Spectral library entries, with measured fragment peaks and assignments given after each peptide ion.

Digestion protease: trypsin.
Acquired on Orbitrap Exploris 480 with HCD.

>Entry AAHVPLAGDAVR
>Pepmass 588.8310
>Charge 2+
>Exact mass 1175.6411
(110.072,10%) <Imm-H>
(129.103,1%)
(138.067,2%)
(175.120,2%) <y1>
(209.141,5%) <int HV-CO>
(237.136,7%) <int HV>
(262.131,4%) <b3-H2O>
(280.142,53%) <b3>
(308.174,1%) <int AHV>
(345.226,5%) <y3>
(351.215,8%) <a4>
(379.211,17%) <b4>
(517.277,1%) <y5>
(517.794,2%) <y10(2+)>
(701.399,2%) <y7>
(781.422,2%) <y8-NH3>
(798.308,2%)
(798.450,100%) <y8>
(897.520,12%) <y9>
$$$$
ID confidence: secure

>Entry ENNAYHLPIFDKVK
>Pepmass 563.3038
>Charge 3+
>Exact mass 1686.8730
(102.056,17%) <a1>
(104.053,9%)
(110.072,21%) <Imm-H>
(120.081,31%) <Imm-F>
(129.103,31%) <y1-H2O>
(130.087,8%) <y1-NH3>
(136.078,12%) <Imm-Y>
(143.119,19%)
(147.114,12%) <y1>
(158.102,10%)
(169.134,61%)
(171.114,9%)
(175.120,14%)
(183.151,13%)
(185.167,9%)
(187.145,9%)
(197.129,39%)
(203.123,44%)
(205.118,22%)
(226.084,16%) <b2-H2O>
(231.118,18%)
(284.163,9%)
(301.132,14%)
(338.209,8%)
(340.128,13%) <b3-H2O>
(374.278,12%) <y3>
(414.216,8%) <int YHL>
(423.760,12%) <y7(2+)>
(429.744,8%)
(438.747,10%)
(442.255,7%)
(446.752,45%)
(447.252,57%)
(447.754,100%)
(489.305,12%) <y4>
(490.271,11%) <int FDKV>
(508.292,8%)
(567.815,19%)
(604.302,16%)
(609.338,9%)
(636.378,43%) <y5>
(665.885,8%) <y11(2+)>
(694.264,9%)
(696.371,63%)
(697.373,84%)
(700.405,10%) <int PIFDKV>
(701.367,8%)
(711.289,10%) <b6-H2O>
(723.407,14%)
(749.462,11%) <y6>
(758.382,7%)
(758.880,55%)
(795.433,15%)
(796.435,16%)
(797.445,23%)
(807.349,19%)
(808.369,8%)
(824.376,13%) <b7-H2O>
(825.368,10%) <b7-NH3>
(846.515,64%) <y7>
(892.492,36%)
(893.495,59%)
(894.500,97%)
(959.597,16%) <y8>
$$$$
ID confidence: secure

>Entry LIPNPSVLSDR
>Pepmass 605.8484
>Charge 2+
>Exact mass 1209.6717
(101.072,5%)
(102.056,4%)
(104.054,9%)
(110.072,11%)
(115.087,4%)
(120.081,21%)
(129.103,46%)
(130.087,5%)
(136.077,9%)
(141.103,3%)
(143.119,13%)
(147.114,6%)
(159.093,3%)
(160.080,3%)
(167.083,9%)
(171.115,5%)
(173.131,4%)
(175.120,16%) <y1>
(184.109,12%)
(185.094,3%)
(185.131,3%)
(186.089,5%)
(187.146,5%)
(199.182,21%) <a2>
(201.125,3%)
(212.104,54%)
(227.177,6%) <b2>
(260.110,3%)
(377.182,7%) <y3>
(387.214,22%) <y7(2+)>
(427.212,5%)
(460.258,5%)
(478.272,13%)
(482.761,5%)
(484.761,3%)
(490.266,9%) <y4>
(492.761,35%) <y9(2+)>
(512.761,9%)
(516.323,4%)
(539.814,5%)
(584.312,4%)
(588.357,13%)
(589.335,7%) <y5>
(596.301,6%)
(596.805,6%)
(609.330,4%)
(676.369,7%) <y6>
(706.398,6%)
(736.408,7%)
(768.417,4%)
(773.419,100%) <y7>
(851.425,11%)
(852.439,7%)
(853.463,15%)
(856.432,4%)
(887.461,10%) <y8>
(898.435,5%)
(927.461,3%)
(950.514,15%)
(952.533,18%)
(954.491,3%)
(984.517,50%) <y9>
(1024.516,10%)
(1083.572,9%)
$$$$
ID confidence: secure

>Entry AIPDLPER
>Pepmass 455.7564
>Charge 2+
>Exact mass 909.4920
(101.072,6%)
(110.072,47%)
(117.067,23%)
(120.082,10%)
(129.103,100%)
(130.087,9%)
(136.077,73%)
(143.119,22%)
(145.062,18%)
(147.114,15%)
(157.135,51%) <a2>
(159.078,5%)
(171.114,5%)
(175.119,22%) <y1>
(181.099,4%)
(185.094,7%)
(185.130,8%) <b2>
(187.073,4%)
(213.088,28%)
(221.094,8%)
(242.188,6%)
(249.162,7%)
(258.147,8%)
(266.164,5%)
(277.664,5%)
(284.174,8%)
(285.136,8%)
(286.140,8%)
(326.173,7%) <int IPD>
(334.178,6%)
(363.695,90%) <y6(2+)>
(384.192,4%) <y3-NH3>
(401.217,35%) <y3>
(431.244,8%)
(432.247,9%)
(439.268,6%)
(469.223,4%)
(471.769,11%)
(472.271,12%)
(489.755,6%)
(494.311,9%)
(498.220,7%)
(514.301,57%) <y4>
(516.234,8%)
(544.797,11%)
(546.286,5%)
(553.302,12%)
(553.802,29%)
(610.341,10%)
(625.325,10%)
(626.309,12%)
(627.320,8%)
(629.328,42%) <y5>
(638.851,8%)
(643.325,27%)
(644.326,40%)
(726.383,56%) <y6>
(771.425,5%)
(772.423,9%)
(797.421,5%)
(822.420,6%)
(823.436,8%)
(942.527,5%)
(943.535,9%)
$$$$
ID confidence: probable

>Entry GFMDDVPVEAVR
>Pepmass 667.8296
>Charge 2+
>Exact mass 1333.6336
(104.054,17%) <Imm-M>
(120.082,7%) <Imm-F>
(175.120,5%) <y1>
(177.103,21%) <a2>
(187.109,1%)
(205.098,12%) <b2>
(247.076,4%) <int MD>
(259.146,2%)
(272.126,1%)
(291.119,3%)
(335.699,2%) <y6(2+)>
(336.140,2%) <b3>
(345.226,4%) <y3>
(362.104,14%) <int MDD>
(387.155,2%)
(394.145,2%) <int FMD>
(397.210,2%) <int PVEA>
(417.144,2%)
(419.196,1%)
(433.177,4%)
(451.169,3%) <b4>
(461.170,2%) <int MDDV>
(474.270,2%) <y4>
(505.214,1%)
(506.228,1%)
(509.171,1%) <int FMDD>
(520.189,1%)
(534.218,2%)
(548.182,2%) <b5-H2O>
(566.191,4%) <b5>
(573.339,2%) <y5>
(620.246,2%)
(637.268,2%) <a6>
(647.252,1%) <b6-H2O>
(653.371,2%) <y6-NH3>
(658.826,2%) <precursor-H2O(2+)>
(665.262,2%) <b6>
(670.392,100%) <y6>
(769.461,17%) <y7>
(884.490,15%) <y8>
(999.517,27%) <y9>
(1130.560,12%) <y10>
$$$$
ID confidence: secure